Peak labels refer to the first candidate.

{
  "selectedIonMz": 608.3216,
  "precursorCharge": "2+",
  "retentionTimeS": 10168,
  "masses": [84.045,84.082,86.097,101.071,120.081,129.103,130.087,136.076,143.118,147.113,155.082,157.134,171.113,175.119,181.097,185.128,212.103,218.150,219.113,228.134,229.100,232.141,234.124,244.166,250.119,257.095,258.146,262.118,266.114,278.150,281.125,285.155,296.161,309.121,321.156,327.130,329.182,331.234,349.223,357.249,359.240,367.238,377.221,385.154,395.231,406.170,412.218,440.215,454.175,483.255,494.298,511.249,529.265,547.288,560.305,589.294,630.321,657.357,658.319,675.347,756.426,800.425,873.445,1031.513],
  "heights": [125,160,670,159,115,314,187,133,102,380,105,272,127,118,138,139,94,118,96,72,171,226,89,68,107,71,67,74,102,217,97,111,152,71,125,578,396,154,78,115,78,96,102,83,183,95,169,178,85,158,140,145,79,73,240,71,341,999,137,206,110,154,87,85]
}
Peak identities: 86.10 Imm-L/I, 157.13 a2, 175.12 y1, 185.13 b2, 244.17 a3, 359.24 y3, 589.29 y5, 873.45 y8, 1031.51 y10
Leading candidate: ALSAGNIDDALR - 90%
PTMs: none; Molecular formula: C50H86N16O19; Bond coverage: 5 of 11; Taxon: Felis catus

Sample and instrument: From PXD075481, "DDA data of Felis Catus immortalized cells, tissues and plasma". This sample is of Felis catus origin. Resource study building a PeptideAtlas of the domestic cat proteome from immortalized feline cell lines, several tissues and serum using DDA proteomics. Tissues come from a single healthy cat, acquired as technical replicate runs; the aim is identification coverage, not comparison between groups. Conditions of this sample: material: brain tissue; health: healthy. The protease used was trypsin. The peptide ions were fragmented by HCD; the mass spectrometer was Q Exactive HF.